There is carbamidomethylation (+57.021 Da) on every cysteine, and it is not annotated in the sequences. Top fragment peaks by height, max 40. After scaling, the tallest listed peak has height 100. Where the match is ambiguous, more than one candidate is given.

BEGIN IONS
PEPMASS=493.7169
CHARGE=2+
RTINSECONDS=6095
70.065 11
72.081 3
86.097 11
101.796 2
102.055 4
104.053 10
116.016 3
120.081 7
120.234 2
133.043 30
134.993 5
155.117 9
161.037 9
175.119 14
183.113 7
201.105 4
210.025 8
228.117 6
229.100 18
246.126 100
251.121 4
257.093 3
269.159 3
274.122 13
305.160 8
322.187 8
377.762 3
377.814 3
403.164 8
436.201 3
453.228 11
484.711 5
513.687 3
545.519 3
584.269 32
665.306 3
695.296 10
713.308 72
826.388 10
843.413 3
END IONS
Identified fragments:
mz,ion
86.097,imm. L/I
102.055,imm. E
104.053,imm. M
120.081,imm. F
133.043,a(1)
175.119,y(1)
246.126,a(2)
274.122,b(2)
305.160,y(2)-NH3
322.187,y(2)
403.164,b(3)
436.201,y(3)-NH3
453.228,y(3)
484.711,parent-H2O(2+)
584.269,y(4)
695.296,y(5)-H2O
713.308,y(5)
826.388,y(6)
ID: CLEMMFR
Assignment confidence: 99%
Modifications: only the fixed ones
Calculated mass: 985.4184 Da
Explained intensity: 76%
Residues the ladder does not order: none

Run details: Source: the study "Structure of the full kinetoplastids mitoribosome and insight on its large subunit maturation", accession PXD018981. Species listed for the study: Leishmania tarentolae and Trypanosoma cruzi cruzi. The proteins had been digested by trypsin. Acquired on Q Exactive.